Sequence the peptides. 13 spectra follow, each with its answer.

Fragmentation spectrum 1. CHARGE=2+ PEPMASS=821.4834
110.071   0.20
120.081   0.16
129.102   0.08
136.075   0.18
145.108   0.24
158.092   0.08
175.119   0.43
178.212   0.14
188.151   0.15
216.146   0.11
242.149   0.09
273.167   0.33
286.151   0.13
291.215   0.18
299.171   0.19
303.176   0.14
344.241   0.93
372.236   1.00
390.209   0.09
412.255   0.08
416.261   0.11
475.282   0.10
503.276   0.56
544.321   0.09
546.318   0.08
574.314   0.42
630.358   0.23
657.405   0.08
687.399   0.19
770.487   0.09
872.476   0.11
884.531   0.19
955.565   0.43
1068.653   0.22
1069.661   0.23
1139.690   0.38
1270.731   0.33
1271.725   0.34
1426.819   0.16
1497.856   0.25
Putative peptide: [+144.1021]-AGVMALANLLQIQR - 99%
From protein: RNA transcription, translation and transport factor protein (RTRAF, Q9CQE8)
Residues the ladder does not order: none
Annotation: 372.236 -> b3+; 344.241 -> a3+; 503.276 -> b4+; 175.119 -> y1+; 955.565 -> y8+; 574.314 -> b5+; 1139.690 -> y10+; 1271.725 -> y11+ iso1; 273.167 -> b2+; 1270.731 -> y11+; 145.108 -> whole tag; 1069.661 -> y9+ iso1; 1068.653 -> y9+; 687.399 -> b6+; 884.531 -> y7+; 299.171 -> internal LAN; 1426.819 -> y13+; 188.151 -> a1+; 303.176 -> y2+; 286.151 -> y2-NH3+; 416.261 -> y3+; 872.476 -> b8+; 216.146 -> b1+; 475.282 -> a4+; 770.487 -> y6+; 242.149 -> internal LQ; 544.321 -> y4+; 546.318 -> a5+; 657.405 -> y5+; 158.092 -> y1-NH3+; 412.255 -> internal LANL

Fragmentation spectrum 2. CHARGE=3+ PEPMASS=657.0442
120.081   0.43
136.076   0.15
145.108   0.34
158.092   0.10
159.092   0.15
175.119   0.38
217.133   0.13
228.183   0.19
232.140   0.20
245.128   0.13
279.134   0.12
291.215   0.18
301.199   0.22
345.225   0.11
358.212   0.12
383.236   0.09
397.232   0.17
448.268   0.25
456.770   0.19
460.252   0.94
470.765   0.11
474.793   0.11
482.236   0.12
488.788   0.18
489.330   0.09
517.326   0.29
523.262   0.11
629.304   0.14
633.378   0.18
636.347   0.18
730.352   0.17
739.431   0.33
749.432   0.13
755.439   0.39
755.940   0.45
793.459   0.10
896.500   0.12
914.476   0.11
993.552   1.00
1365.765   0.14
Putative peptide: [+144.1021]-SLDPFK[+144.1021]PFIIFSNR - 99%
From protein: Prolow-density lipoprotein receptor-related protein 1 (Lrp1, Q91ZX7)
Residues the ladder does not order: P4-F5, F11-N13
Annotation: 993.552 -> y8+; 460.252 -> b3+; 755.940 -> y11++ iso1; 120.081 -> immonium F; 755.439 -> y11++; 175.119 -> y1+; 145.108 -> whole tag; 517.326 -> internal PFK[+144.1021]; 232.140 -> b1+; 633.378 -> y9++; 488.788 -> b6++; 636.347 -> y5+; 245.128 -> internal PF; 749.432 -> y6+; 217.133 -> internal PF-CO; 896.500 -> y7+; 358.212 -> internal PFI; 345.225 -> b2+; 523.262 -> y4+; 158.092 -> y1-NH3+

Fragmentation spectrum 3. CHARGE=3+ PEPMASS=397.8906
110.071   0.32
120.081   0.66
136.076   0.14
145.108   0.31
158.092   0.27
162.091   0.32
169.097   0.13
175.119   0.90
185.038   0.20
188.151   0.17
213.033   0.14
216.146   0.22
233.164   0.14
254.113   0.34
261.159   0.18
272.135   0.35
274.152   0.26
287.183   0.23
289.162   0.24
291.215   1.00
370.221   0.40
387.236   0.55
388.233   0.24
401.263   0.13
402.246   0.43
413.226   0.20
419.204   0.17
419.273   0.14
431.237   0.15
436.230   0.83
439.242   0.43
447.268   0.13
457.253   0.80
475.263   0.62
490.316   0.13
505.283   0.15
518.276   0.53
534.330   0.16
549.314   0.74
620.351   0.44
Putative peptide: [+144.1021]-AATSPALFNR - 99%
From protein: Cytoplasmic dynein 1 heavy chain 1 (Dync1h1, Q9JHU4)
Residues the ladder does not order: none
Annotation: 175.119 -> y1+; 436.230 -> y3+; 457.253 -> b4-H2O+; 549.314 -> y4+; 120.081 -> immonium F; 475.263 -> b4+; 620.351 -> y5+; 370.221 -> b3-H2O+; 272.135 -> y2-NH3+; 145.108 -> whole tag; 158.092 -> y1-NH3+; 388.233 -> b3+; 289.162 -> y2+; 287.183 -> b2+; 216.146 -> b1+; 261.159 -> internal LF; 188.151 -> a1+; 419.204 -> y3-NH3+; 233.164 -> internal LF-CO; 447.268 -> a4+; 169.097 -> internal PA

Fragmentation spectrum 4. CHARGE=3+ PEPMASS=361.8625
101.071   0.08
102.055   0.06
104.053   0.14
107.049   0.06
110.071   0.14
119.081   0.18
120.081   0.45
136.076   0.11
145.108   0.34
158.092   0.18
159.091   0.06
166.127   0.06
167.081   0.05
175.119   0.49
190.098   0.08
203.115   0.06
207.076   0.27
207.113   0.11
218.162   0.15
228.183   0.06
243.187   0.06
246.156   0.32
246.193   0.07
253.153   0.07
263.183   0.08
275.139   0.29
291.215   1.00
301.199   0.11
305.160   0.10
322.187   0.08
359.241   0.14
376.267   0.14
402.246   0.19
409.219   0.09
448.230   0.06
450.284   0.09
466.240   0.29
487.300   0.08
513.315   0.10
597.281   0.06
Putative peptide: [+144.1021]-TIQMGSFR - 99%
From protein: Protein canopy homolog 2 (Cnpy2, Q9QXT0)
Residues the ladder does not order: none
Annotation: 175.119 -> y1+; 120.081 -> immonium F; 145.108 -> whole tag; 246.156 -> b1+; 466.240 -> y4+; 158.092 -> y1-NH3+; 218.162 -> a1+; 359.241 -> b2+; 104.053 -> immonium M; 305.160 -> y2-NH3+; 409.219 -> y3+; 322.187 -> y2+; 101.071 -> immonium Q; 487.300 -> b3+; 448.230 -> y4-H2O+; 597.281 -> y5+

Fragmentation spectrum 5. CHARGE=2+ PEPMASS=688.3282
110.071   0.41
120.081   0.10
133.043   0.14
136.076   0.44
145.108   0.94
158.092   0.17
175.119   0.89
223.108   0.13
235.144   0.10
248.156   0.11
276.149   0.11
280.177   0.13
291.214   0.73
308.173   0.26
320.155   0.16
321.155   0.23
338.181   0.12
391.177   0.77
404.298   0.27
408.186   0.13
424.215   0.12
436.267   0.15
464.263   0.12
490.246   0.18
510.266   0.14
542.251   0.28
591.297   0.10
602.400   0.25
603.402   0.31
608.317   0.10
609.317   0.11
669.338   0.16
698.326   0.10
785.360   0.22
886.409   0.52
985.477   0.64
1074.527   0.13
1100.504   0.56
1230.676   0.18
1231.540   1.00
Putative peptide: [+144.1021]-MDVTSC[+57.0215]ISYR - 99%
From protein: Influenza virus NS1A-binding protein homolog (Ivns1abp, Q920Q8)
Residues the ladder does not order: C6-S8
Annotation: 145.108 -> whole tag; 175.119 -> y1+; 391.177 -> b2+; 985.477 -> y8+; 1100.504 -> y9+; 886.409 -> y7+; 136.076 -> immonium Y; 321.155 -> y2-NH3+; 785.360 -> y6+; 490.246 -> b3+; 158.092 -> y1-NH3+; 133.043 -> immonium C(cam); 408.186 -> y3-NH3+; 338.181 -> y2+; 248.156 -> a1+; 276.149 -> b1+; 698.326 -> y5+; 591.297 -> b4+

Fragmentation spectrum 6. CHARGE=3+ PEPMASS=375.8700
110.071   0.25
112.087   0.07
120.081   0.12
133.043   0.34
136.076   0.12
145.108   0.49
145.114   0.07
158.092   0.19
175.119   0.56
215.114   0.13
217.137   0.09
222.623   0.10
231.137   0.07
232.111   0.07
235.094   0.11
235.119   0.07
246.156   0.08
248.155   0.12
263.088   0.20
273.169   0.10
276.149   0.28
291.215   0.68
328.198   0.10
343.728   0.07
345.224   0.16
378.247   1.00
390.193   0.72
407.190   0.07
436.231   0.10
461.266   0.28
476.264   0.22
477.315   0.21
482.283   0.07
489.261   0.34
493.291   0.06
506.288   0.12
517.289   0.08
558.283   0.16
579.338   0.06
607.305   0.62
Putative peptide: [+144.1021]-MNVC[+57.0215]VSK[+144.1021] - 99%
From protein: Heterogeneous nuclear ribonucleoprotein L (Hnrnpl, Q8R081)
Residues the ladder does not order: none
Annotation: 378.247 -> y2+; 390.193 -> b2+; 291.215 -> y1+; 145.108 -> whole tag; 133.043 -> immonium C(cam); 489.261 -> b3+; 461.266 -> a3+; 276.149 -> b1+; 477.315 -> y3+; 248.155 -> a1+

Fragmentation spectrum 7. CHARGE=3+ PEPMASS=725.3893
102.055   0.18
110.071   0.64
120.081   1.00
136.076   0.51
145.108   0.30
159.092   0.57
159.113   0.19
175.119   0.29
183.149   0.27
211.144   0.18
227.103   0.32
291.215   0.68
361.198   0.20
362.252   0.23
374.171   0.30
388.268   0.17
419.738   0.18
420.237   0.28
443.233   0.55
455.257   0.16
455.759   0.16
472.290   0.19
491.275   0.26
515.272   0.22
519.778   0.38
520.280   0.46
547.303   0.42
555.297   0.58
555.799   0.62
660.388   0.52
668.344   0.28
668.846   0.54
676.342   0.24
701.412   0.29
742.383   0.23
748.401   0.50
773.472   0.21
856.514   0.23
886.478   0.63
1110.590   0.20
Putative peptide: [+144.1021]-MGTLLLTVDEAPLSVEWR - 90%
From protein: Geranylgeranyl transferase type-2 subunit alpha (Rabggta, Q9JHK4)
Residues the ladder does not order: M1-L4, T7-A11, P12-L13, S14-E16
Annotation: 886.478 -> y7+; 159.092 -> immonium W; 660.388 -> b5+; 547.303 -> b4+; 145.108 -> whole tag; 175.119 -> y1+; 676.342 -> y5+; 856.514 -> b7-H2O+; 773.472 -> b6+; 361.198 -> y2+; 102.055 -> immonium E

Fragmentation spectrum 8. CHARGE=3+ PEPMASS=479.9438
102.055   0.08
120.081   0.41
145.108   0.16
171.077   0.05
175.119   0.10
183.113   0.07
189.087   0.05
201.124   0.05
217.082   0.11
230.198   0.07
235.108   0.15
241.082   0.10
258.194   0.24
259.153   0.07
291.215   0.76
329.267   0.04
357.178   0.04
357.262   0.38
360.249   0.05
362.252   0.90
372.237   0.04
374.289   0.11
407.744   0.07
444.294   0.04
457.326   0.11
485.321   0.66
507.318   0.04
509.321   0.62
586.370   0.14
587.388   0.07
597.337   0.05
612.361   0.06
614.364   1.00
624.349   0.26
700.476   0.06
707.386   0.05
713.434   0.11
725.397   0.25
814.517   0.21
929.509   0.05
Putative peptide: [+144.1021]-LVQEVTDFAK[+144.1021] - 99%
From protein: Albumin (Alb, P07724)
Residues the ladder does not order: none
Annotation: 614.364 -> b4+; 362.252 -> y2+; 291.215 -> y1+; 485.321 -> b3+; 509.321 -> y3+; 120.081 -> immonium F; 357.262 -> b2+; 624.349 -> y4+; 725.397 -> y5+; 258.194 -> b1+; 145.108 -> whole tag; 586.370 -> a4+; 713.434 -> b5+; 217.082 -> internal TD; 457.326 -> a3+; 102.055 -> immonium E; 230.198 -> a1+; 183.113 -> internal VT-H2O; 189.087 -> internal TD-CO; 597.337 -> b4-NH3+; 929.509 -> b7+; 201.124 -> internal VT; 707.386 -> y5-H2O+; 357.178 -> internal VQE; 329.267 -> a2+

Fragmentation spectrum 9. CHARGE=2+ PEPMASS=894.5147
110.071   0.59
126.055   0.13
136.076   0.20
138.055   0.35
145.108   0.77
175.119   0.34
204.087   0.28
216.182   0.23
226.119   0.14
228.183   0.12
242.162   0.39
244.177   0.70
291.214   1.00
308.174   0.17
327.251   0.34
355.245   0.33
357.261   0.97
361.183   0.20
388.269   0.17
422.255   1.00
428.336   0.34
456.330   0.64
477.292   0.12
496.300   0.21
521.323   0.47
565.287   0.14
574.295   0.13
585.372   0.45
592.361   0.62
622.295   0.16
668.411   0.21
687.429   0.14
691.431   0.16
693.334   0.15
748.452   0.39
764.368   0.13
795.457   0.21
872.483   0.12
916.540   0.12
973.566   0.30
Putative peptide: [+144.1021]-VLVETEGPAGVAVMK[+144.1021] - 99%
From protein: Enoyl-CoA delta isomerase 1, mitochondrial (Eci1, P42125)
Residues the ladder does not order: T5-E6, P8-A9
Annotation: 422.255 -> y2+; 291.214 -> y1+; 357.261 -> b2+; 145.108 -> whole tag; 244.177 -> b1+; 456.330 -> b3+; 592.361 -> y4+; 521.323 -> y3+; 585.372 -> b4+; 748.452 -> y6+; 428.336 -> a3+; 973.566 -> y9+; 216.182 -> a1+; 668.411 -> b5-H2O+; 691.431 -> y5+; 226.119 -> internal GPA; 872.483 -> b7+; 916.540 -> y8+

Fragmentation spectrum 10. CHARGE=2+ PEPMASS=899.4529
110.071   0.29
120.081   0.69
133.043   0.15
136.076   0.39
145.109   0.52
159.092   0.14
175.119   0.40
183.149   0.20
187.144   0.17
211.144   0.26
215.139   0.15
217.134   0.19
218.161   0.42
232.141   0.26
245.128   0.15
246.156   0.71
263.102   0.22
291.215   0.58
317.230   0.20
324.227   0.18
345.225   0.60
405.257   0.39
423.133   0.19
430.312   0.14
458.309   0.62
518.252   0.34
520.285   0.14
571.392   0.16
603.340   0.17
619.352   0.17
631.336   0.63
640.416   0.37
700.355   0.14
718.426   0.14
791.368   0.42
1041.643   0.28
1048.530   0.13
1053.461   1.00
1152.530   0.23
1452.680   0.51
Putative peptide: [+144.1021]-VC[+57.0215]NIC[+57.0215]FDVLTLGGVS - 90%
From protein: Rabankyrin-5 (Ankfy1, Q810B6)
Residues the ladder does not order: V1-N3, F6-D7, L9-S15
Annotation: 1053.461 -> b7+; 120.081 -> immonium F; 631.336 -> b4+; 145.109 -> whole tag; 791.368 -> b5+; 518.252 -> b3+; 1152.530 -> b8+; 423.133 -> internal C[+57.0215]FD; 603.340 -> a4+; 133.043 -> immonium C(cam)

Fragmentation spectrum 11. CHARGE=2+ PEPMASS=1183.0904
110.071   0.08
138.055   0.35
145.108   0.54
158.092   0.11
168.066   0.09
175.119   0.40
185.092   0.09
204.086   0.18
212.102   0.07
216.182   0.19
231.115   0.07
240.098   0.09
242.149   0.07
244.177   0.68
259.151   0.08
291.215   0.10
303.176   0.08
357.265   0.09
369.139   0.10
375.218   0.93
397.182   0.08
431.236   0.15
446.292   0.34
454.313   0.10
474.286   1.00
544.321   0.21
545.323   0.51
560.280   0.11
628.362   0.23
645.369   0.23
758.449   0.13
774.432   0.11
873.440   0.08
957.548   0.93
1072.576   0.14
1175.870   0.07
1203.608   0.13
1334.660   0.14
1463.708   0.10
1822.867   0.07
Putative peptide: [+144.1021]-VMVATQQEMMDAQLTLQQR - 99%
From protein: NADH dehydrogenase [ubiquinone] 1 beta subcomplex subunit 7 (Ndufb7, Q9CR61)
Residues the ladder does not order: T5-Q6, A12-Q13
Annotation: 474.286 -> b3+; 375.218 -> b2+; 957.548 -> y8+; 244.177 -> b1+; 145.108 -> whole tag; 545.323 -> b4+; 175.119 -> y1+; 446.292 -> a3+; 628.362 -> b5-H2O+; 645.369 -> y5+; 544.321 -> y4+; 216.182 -> a1+; 431.236 -> y3+; 1072.576 -> y9+; 1334.660 -> y11+; 758.449 -> y6+; 1203.608 -> y10+; 158.092 -> y1-NH3+; 774.432 -> b6+; 1463.708 -> y12+; 303.176 -> y2+; 231.115 -> internal MV; 242.149 -> internal QL

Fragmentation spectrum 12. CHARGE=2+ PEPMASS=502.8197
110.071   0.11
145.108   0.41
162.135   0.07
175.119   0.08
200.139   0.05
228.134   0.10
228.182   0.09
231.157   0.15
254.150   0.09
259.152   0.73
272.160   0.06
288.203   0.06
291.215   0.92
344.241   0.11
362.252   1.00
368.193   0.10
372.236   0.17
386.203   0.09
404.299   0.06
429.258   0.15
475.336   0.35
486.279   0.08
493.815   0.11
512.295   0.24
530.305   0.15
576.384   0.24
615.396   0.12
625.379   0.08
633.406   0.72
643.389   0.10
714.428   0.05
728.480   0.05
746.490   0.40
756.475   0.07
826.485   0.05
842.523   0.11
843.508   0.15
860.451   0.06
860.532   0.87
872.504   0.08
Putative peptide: [+144.1021]-NLGTIAK[+144.1021] - 99%
Residues the ladder does not order: none
Annotation: 362.252 -> y2+; 291.215 -> y1+; 259.152 -> b1+; 633.406 -> y5+; 145.108 -> whole tag; 746.490 -> y6+; 475.336 -> y3+; 576.384 -> y4+; 512.295 -> b4-H2O+; 372.236 -> b2+; 429.258 -> b3+; 231.157 -> a1+; 530.305 -> b4+; 615.396 -> y5-H2O+; 344.241 -> a2+; 493.815 -> precursor-H2O++; 643.389 -> b5+; 254.150 -> internal LGT-H2O; 625.379 -> b5-H2O+; 272.160 -> internal LGT; 714.428 -> b6+; 728.480 -> y6-H2O+

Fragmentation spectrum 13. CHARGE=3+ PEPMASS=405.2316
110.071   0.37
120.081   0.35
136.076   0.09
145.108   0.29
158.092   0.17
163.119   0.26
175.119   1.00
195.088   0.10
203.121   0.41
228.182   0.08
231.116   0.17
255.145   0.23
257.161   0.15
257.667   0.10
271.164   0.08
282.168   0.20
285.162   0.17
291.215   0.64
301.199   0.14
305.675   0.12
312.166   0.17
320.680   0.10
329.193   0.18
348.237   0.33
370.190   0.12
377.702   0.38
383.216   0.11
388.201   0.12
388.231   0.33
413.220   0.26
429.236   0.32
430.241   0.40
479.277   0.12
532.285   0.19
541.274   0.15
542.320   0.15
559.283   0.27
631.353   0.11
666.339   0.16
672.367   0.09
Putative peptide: [+144.1021]-HFLIETGPR - 99%
From protein: Tensin-1 (Tns1, E9Q0S6)
Residues the ladder does not order: G7-P8
Annotation: 175.119 -> y1+; 430.241 -> y4+; 110.071 -> immonium H; 120.081 -> immonium F; 429.236 -> b2+; 145.108 -> whole tag; 559.283 -> y5+; 255.145 -> y2-NH3+; 282.168 -> b1+; 329.193 -> y3+; 158.092 -> y1-NH3+; 312.166 -> y3-NH3+; 542.320 -> b3+; 541.274 -> y5-H2O+; 672.367 -> y6+

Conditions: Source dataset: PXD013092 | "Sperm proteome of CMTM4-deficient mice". Sample: Mus musculus. Peptides were generated by digestion with trypsin. MS used: Q Exactive.